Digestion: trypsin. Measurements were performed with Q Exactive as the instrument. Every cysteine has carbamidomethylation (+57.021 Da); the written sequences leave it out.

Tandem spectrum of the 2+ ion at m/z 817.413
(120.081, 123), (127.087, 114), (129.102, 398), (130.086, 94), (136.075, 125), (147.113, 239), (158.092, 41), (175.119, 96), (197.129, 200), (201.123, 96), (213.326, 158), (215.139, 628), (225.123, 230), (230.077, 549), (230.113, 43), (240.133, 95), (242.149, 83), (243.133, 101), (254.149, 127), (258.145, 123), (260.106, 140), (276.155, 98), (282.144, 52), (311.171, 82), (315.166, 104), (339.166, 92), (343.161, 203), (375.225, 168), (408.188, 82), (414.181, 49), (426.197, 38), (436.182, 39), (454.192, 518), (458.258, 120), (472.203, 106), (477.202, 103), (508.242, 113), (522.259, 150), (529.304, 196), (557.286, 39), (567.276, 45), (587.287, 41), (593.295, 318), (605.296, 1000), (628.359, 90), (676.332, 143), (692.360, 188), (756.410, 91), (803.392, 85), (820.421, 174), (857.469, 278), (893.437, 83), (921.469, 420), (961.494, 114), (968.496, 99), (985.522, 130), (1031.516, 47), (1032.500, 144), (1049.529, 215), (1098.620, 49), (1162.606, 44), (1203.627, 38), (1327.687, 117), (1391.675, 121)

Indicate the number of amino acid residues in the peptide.
Its length is 15 residues.

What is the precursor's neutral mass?
1632.811 Da; that is (m/z − 1.00728) times 2.

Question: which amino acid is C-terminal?
Lysine (K)

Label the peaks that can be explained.
y1 +K: 147.113
y2 +E: 276.155
y3 +V: 375.225
y4 +M[+15.9949]: 522.259
y5 +A: 593.295
y6 +V: 692.360
y7 +Q: 820.421
y8 +T: 921.469
y9 +Q: 1049.529
y10 +L: 1162.606
y13 +GGD: 1391.675
b2 +EL: 243.133
b5 +GGD: 472.203
y1-H2O: 129.102
y1-NH3: 130.086
y2-H2O: 258.145
y4-CH4SO: 458.258
y7-NH3: 803.392
y8-CH4SO: 857.469
y9-H2O: 1031.516
y9-NH3: 1032.500
y10-CH4SO: 1098.620
y13-CH4SO: 1327.687
b2-H2O: 225.123
b3-H2O: 282.144
b4-H2O: 339.166
b5-H2O: 454.192
b6-H2O: 567.276
a2: 215.139
GGD internal: 230.077
QT internal: 230.113
LQ internal: 242.149
LGGD internal: 343.161

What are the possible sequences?
ELGGDLQTQVAM[+15.9949]VEK
Confidence in the match: confident

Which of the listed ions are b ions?
b2 and b5.